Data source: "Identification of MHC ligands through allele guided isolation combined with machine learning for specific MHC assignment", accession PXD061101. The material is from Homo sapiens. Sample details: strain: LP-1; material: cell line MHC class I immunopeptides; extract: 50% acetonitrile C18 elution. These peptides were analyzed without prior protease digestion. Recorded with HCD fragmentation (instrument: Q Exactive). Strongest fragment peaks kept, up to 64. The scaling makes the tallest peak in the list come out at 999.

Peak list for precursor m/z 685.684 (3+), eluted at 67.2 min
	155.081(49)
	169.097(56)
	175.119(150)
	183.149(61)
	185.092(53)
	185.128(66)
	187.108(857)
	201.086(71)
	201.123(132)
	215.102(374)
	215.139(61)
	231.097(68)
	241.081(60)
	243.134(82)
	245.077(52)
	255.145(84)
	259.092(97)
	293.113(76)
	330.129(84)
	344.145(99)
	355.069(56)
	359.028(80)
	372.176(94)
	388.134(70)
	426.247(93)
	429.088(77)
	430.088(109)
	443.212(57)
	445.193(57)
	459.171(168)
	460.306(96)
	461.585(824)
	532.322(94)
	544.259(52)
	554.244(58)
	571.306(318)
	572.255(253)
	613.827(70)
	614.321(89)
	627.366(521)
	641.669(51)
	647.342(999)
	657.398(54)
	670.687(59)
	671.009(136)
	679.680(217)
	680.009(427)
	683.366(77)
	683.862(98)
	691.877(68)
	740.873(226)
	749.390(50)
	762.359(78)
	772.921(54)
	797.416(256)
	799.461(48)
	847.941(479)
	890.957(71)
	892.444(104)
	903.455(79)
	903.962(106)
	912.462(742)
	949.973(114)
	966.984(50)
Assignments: 175.119 [y1 +R], 532.322 [y4 +LFP], 426.247 [y6++ +YR], 613.827 [y9++ +FNN], 691.877 [y10++ +R], 749.390 [y11++ +D], 571.306 [y13+++ +TI], 614.321 [y14+++ +E], 647.342 [y15+++ +V], 215.102 [b2 +DV], 344.145 [b3 +E], 445.193 [b4 +T], 762.359 [b12++], 892.444 [b14++ +LF], 255.145 [y2-NH3], 683.366 [y10-NH3++], 740.873 [y11-NH3++], 797.416 [y12-NH3++], 847.941 [y13-NH3++], 912.462 [y14-NH3++], 187.108 [a2], 679.680 [precursor-H2O+++], 680.009 [precursor-NH3+++], 215.139 [int. TI], 231.097 [int. ET], 683.862 [y10-NH3++ iso1]
Candidate sequences:
- DVETIDRFNNYRLFPR - 99%
Mods: none
Intensity explained: 59%
Backbone bonds with an ion: 11 of 15
Protein: ERO1-like protein alpha (ERO1A, Q96HE7)
Protein positions: 49-64
Protein's organism: Homo sapiens
Precursor neutral mass: 2054.030 Da